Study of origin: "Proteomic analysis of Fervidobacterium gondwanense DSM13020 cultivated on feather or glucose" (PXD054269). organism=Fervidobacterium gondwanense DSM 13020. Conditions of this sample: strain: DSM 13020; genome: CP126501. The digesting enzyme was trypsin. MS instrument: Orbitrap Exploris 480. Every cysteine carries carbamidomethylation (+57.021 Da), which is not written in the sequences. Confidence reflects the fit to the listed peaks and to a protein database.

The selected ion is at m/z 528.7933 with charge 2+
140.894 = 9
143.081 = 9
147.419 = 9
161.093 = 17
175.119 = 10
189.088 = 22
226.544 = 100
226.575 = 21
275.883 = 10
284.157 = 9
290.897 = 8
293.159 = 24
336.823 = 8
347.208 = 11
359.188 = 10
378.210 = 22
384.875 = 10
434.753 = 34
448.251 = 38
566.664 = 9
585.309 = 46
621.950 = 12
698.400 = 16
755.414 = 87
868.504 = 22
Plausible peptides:
- STIGLHTATR - 99%
Calculated monoisotopic mass: 1055.5724 Da | Error: -0.3 ppm | Intensity explained: 64% | Protein match: Trehalose synthase (ADP-glucose) (SAMN02745226_00050, A0A1M7RRU2) | Position in protein: 306-315
Fragment annotation:
a2 161.093
y1 175.119
b2 189.088
b3-18 284.157
y5(2+) 293.159
y3 347.208
b4 359.188
y7(2+) 378.210
y8(2+) 434.753
y4 448.251
y5 585.309
y6 698.400
y7 755.414
y8 868.504